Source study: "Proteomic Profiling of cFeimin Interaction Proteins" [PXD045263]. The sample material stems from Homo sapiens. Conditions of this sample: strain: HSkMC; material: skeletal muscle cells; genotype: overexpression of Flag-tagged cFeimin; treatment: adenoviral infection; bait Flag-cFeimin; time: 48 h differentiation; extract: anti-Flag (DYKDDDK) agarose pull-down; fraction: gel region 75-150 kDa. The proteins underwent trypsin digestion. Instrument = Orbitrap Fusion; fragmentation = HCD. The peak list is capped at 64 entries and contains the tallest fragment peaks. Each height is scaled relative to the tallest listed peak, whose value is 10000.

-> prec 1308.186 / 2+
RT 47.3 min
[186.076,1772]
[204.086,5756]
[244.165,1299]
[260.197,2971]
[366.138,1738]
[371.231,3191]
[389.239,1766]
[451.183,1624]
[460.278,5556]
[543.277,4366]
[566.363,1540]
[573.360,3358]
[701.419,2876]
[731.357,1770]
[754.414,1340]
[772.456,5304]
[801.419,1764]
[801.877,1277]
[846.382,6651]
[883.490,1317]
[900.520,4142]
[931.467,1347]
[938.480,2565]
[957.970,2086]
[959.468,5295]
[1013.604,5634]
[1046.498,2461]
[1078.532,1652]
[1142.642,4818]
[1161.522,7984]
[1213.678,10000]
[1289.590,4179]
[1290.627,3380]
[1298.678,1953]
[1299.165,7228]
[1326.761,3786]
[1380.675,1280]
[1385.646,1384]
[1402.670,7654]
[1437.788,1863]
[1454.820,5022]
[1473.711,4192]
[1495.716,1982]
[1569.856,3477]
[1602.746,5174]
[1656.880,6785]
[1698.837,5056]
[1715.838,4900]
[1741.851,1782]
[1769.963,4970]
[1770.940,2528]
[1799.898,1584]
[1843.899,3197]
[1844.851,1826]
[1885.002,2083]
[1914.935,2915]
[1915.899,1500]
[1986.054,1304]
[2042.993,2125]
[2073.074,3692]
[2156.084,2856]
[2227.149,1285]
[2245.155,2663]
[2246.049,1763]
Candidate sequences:
1. KLEGDSTDLSDQIAELQAQIAELK - firm, 99%
Formula: C111H187N29O43 | Monoisotopic mass: 2614.3338 Da | Explained intensity: 77% | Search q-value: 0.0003 | Order not fixed by the main ion series: K1-E3, G4-D5, L23-K24
Annotation:
m/z 260.20: y_2
m/z 371.23: b_3
m/z 389.24: y_3
m/z 460.28: y_4
m/z 543.28: b_5
m/z 573.36: y_5
m/z 701.42: y_6
m/z 731.36: b_7
m/z 772.46: y_7
m/z 801.88: b_15²⁺
m/z 846.38: b_8
m/z 883.49: y_8-NH3
m/z 900.52: y_8
m/z 957.97: b_18²⁺
m/z 959.47: b_9
m/z 1013.60: y_9
m/z 1046.50: b_10
m/z 1078.53: b_20²⁺
m/z 1142.64: y_10
m/z 1161.52: b_11
m/z 1213.68: y_11
m/z 1289.59: b_12
m/z 1299.17: precursor-H2O²⁺
m/z 1326.76: y_12
m/z 1385.65: b_13-NH3
m/z 1402.67: b_13
m/z 1437.79: y_13-NH3
m/z 1454.82: y_13
m/z 1473.71: b_14
m/z 1569.86: y_14
m/z 1602.75: b_15
m/z 1656.88: y_15
m/z 1715.84: b_16
m/z 1769.96: y_16
m/z 1843.90: b_17
m/z 1885.00: y_17
m/z 1914.94: b_18
m/z 1986.05: y_18
m/z 2042.99: b_19
m/z 2073.07: y_19
m/z 2156.08: b_20